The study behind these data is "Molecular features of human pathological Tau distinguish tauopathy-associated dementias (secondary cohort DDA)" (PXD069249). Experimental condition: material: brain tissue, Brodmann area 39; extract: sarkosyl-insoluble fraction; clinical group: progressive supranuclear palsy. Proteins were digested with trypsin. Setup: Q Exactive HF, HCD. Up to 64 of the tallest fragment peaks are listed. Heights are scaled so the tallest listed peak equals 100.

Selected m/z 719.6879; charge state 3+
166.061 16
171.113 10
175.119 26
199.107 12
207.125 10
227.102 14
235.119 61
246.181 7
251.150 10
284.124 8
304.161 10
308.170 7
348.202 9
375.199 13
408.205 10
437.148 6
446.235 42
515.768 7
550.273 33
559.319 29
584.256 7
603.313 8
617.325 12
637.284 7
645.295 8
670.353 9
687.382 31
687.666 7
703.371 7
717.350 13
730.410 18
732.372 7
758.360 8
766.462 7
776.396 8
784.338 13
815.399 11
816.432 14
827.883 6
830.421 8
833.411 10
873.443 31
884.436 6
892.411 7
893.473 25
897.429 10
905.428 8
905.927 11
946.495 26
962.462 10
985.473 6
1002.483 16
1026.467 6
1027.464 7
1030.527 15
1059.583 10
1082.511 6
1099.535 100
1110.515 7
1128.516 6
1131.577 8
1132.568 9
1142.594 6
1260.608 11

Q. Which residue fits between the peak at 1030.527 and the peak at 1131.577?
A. Between the peaks lies a gap of 101.050, matching threonine (T), for which the residue mass is 101.048.

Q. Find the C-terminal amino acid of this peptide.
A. K (lysine).

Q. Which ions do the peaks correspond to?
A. 246.18 = y2, 617.33 = y5, 730.41 = y6, 893.47 = y7, 1030.53 = y8, 515.77 = y8++, 1131.58 = y9, 1260.61 = y10, 905.43 = y14++, 235.12 = b2, 348.20 = b3, 637.28 = b5, 784.34 = b6, 897.43 = b7, 1026.47 = b8, 827.88 = b13++, 892.41 = b14++, 207.13 = a2, 437.15 = int C(+71.04)DF, 905.93 = y14++ isotope, 1027.46 = b8 isotope

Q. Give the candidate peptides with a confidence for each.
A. PHLC(+71.04)DFIETHYLNEQVK (confidence 0.99)

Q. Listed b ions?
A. b2, b3, b5, b6, b7, b8, b13 and b14.

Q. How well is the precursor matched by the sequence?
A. The error is +2.7 ppm relative to the theoretical m/z of 719.6860.